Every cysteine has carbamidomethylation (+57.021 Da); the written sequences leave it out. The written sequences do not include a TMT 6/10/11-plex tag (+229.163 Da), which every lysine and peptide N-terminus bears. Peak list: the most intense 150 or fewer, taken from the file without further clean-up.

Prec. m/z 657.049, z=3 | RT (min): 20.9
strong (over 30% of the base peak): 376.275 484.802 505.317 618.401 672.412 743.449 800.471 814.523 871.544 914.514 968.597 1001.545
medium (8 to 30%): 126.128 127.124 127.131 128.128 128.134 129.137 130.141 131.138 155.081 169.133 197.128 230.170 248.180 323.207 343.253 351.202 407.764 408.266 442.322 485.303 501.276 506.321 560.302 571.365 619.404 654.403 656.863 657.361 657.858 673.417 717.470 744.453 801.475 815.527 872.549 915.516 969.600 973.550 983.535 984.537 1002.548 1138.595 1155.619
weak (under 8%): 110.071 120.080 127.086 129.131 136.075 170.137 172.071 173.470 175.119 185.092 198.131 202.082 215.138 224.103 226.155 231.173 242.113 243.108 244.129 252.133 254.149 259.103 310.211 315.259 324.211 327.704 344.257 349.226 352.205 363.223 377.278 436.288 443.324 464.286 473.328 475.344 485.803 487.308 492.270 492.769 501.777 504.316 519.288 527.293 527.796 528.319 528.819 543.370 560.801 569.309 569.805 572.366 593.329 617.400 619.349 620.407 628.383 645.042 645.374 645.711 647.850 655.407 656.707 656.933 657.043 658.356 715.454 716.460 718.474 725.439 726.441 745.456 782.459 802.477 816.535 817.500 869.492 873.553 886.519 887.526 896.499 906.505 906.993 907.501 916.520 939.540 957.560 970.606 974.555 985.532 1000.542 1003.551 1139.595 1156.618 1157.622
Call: IVETAGNSPGPVIEK
Estimated probability: 0.99
Modified residues: only the fixed ones
Molecular formula: C82[13C]8H151N19[15N]2O27
Bonds covered: 14 of 14
Protein: Uncharacterized protein (CTHT_0042410, G0SAI5)
Position in protein: 69-83
Measured neutral mass: 1968.125 Da
Order taken from the database: none
Ion assignments:
m/z 126.128: reporter
m/z 127.086: internal PG-CO
m/z 127.124: reporter
m/z 127.131: reporter
m/z 128.128: reporter
m/z 128.134: reporter
m/z 129.131: reporter
m/z 129.137: reporter
m/z 130.141: reporter
m/z 131.138: reporter
m/z 155.081: internal PG
m/z 169.133: internal PV-CO
m/z 170.137: internal PV-CO 13C
m/z 172.071: internal GN
m/z 185.092: internal SP
m/z 197.128: internal PV
m/z 198.131: internal PV 13C
m/z 202.082: internal NS
m/z 224.103: internal SPG-H2O
m/z 230.170: intact tag
m/z 231.173: intact tag 13C
m/z 242.113: internal SPG
m/z 243.108: internal AGN
m/z 252.133: internal PGP
m/z 254.149: internal GPV
m/z 259.103: internal GNS
m/z 310.211: internal PVI
m/z 315.259: a1
m/z 343.253: b1
m/z 344.257: b1 13C
m/z 351.202: internal PGPV
m/z 352.205: internal PGPV 13C
m/z 376.275: y1
m/z 377.278: y1 13C
m/z 407.764: y5++
m/z 408.266: y5++ 13C
m/z 442.322: b2
m/z 443.324: b2 13C
m/z 464.286: internal PGPVI
m/z 484.802: y7++
m/z 485.303: y7++ 13C
m/z 485.803: y7++ 13C2
m/z 487.308: y2-H2O
m/z 505.317: y2
m/z 506.321: y2 13C
m/z 528.319: y8++
m/z 528.819: y8++ 13C
m/z 543.370: a3
m/z 571.365: b3
m/z 572.366: b3 13C
m/z 593.329: internal PGPVIE
m/z 618.401: y3
m/z 619.404: y3 13C
m/z 620.407: y3 13C2
m/z 654.403: b4-H2O
m/z 655.407: b4-H2O 13C
m/z 672.412: b4
m/z 673.417: b4 13C
m/z 715.454: a5
m/z 716.460: a5 13C
m/z 717.470: y4
m/z 718.474: y4 13C
m/z 725.439: b5-H2O
m/z 726.441: b5-H2O 13C
m/z 743.449: b5
m/z 744.453: b5 13C
m/z 745.456: b5 13C2
m/z 782.459: b6-H2O
m/z 800.471: b6
m/z 801.475: b6 13C
m/z 802.477: b6 13C2
m/z 814.523: y5
m/z 815.527: y5 13C
m/z 816.535: y5 13C2
m/z 871.544: y6
m/z 872.549: y6 13C
m/z 873.553: y6 13C2
m/z 886.519: a7
m/z 887.526: a7 13C
m/z 896.499: b7-H2O
m/z 914.514: b7
m/z 915.516: b7 13C
m/z 916.520: b7 13C2
m/z 968.597: y7
m/z 969.600: y7 13C
m/z 970.606: y7 13C2
m/z 973.550: a8
m/z 974.555: a8 13C
m/z 983.535: b8-H2O
m/z 984.537: b8-H2O 13C
m/z 985.532: b8-H2O 13C2
m/z 1001.545: b8
m/z 1002.548: b8 13C
m/z 1003.551: b8 13C2
m/z 1138.595: b10-NH3
m/z 1139.595: b10-NH3 13C
m/z 1155.619: b10
m/z 1156.618: b10 13C
m/z 1157.622: b10 13C2

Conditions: The origin of the sample is Thermochaetoides thermophila. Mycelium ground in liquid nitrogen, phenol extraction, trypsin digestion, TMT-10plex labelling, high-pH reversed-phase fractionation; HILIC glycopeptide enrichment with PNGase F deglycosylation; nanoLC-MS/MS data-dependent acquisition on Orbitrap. Digestion protease: trypsin. Fragmentation was carried out by HCD, with Q Exactive Plus as the instrument.